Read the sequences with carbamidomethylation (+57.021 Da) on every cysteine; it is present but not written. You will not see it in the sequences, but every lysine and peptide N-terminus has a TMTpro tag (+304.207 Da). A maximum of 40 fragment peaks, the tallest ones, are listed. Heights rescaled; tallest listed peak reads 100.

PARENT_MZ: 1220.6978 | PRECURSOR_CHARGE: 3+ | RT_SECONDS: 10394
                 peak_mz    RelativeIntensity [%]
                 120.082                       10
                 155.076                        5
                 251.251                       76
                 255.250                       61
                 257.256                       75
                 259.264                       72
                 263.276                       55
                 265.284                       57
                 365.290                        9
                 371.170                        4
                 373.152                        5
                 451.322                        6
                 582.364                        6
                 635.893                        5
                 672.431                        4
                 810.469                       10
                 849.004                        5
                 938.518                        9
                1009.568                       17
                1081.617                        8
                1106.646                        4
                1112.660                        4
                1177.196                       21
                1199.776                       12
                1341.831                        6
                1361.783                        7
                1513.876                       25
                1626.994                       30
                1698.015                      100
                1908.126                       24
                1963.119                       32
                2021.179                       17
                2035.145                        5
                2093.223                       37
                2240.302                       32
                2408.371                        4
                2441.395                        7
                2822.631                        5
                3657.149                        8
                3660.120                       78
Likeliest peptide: KLSYVAAGDLAPINAFIGGLAAQEVMK
Reliability: 99%
Alternatives: none in contention
Modified residues: only the fixed ones
Calculated monoisotopic mass: 3659.0942 Da
Precursor error: -6.2 ppm
Matched intensity: 49%
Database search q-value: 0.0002
From protein: Ubiquitin-like modifier-activating enzyme 1 (Uba1, G3IBG3)
Location: 385-411
Taxon: Cricetulus griseus
Neutral mass: 3659.072 Da
Peak labels: 120.082 [imm(F)]; 451.322 [y1]; 582.364 [y2]; 635.893 [b6++]; 810.469 [y4]; 938.518 [y5]; 1009.568 [y6]; 1177.196 [b17++]; 1199.776 [b5]; 1341.831 [b7]; 1361.783 [b22++]; 1513.876 [b9]; 1626.994 [b10]; 1698.015 [b11]; 1908.126 [b13]; 1963.119 [y16]; 2093.223 [b15]; 2240.302 [b16]; 3660.120 [parent]

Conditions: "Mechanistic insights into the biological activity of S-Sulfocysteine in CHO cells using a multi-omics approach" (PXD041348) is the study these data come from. Sample origin: Cricetulus griseus. Sample details: run type: fraction series; strain: CHO-K1 GS; material: cells; extract: tryptic peptides, high pH reversed-phase fraction; fraction: fraction 4. Protease for the digest: trypsin. Recorded on timsTOF Pro.